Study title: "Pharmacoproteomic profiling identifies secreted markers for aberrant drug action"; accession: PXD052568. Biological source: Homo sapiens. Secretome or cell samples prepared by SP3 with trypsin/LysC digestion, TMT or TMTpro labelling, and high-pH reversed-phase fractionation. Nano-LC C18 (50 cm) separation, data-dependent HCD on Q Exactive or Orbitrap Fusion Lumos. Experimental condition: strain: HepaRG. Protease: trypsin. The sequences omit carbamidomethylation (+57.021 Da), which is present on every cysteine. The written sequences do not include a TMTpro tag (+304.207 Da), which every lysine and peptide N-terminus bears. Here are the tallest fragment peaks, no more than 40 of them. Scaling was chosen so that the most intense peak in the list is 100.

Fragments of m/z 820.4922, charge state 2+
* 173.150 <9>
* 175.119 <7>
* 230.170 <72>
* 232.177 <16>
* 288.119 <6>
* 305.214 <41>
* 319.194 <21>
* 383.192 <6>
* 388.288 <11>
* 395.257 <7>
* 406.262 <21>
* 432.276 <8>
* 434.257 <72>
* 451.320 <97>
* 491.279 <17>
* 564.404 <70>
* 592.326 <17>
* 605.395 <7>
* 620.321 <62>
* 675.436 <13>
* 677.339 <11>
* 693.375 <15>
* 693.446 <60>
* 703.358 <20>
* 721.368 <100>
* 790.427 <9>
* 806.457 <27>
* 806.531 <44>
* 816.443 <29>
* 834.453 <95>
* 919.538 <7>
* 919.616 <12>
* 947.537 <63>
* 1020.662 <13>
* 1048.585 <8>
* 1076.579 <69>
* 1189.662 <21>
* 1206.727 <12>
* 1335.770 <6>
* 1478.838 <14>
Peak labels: 288.119 is int(GET); 305.214 is whole tag; 395.257 is y4-NH3^2; 406.262 is a1; 434.257 is b1; 451.320 is y1; 491.279 is b2; 564.404 is y2; 592.326 is a3; 620.321 is b3; 675.436 is y3-H2O; 693.375 is a4; 693.446 is y3; 703.358 is b4-H2O; 721.368 is b4; 806.457 is a5; 806.531 is y4; 816.443 is b5-H2O; 834.453 is b5; 919.538 is a6; 919.616 is y5; 947.537 is b6; 1020.662 is y6; 1048.585 is a7; 1076.579 is b7; 1189.662 is b8; 1206.727 is y8
Candidates:
1. EGETIIELK (prob. 0.99)
Mods: only the fixed ones
Mass error: +0.6 ppm
Cleavages seen: 8 of 8
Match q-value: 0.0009
From protein: Leukocyte surface antigen CD47 (CD47, Q08722)
Protein positions: 122-130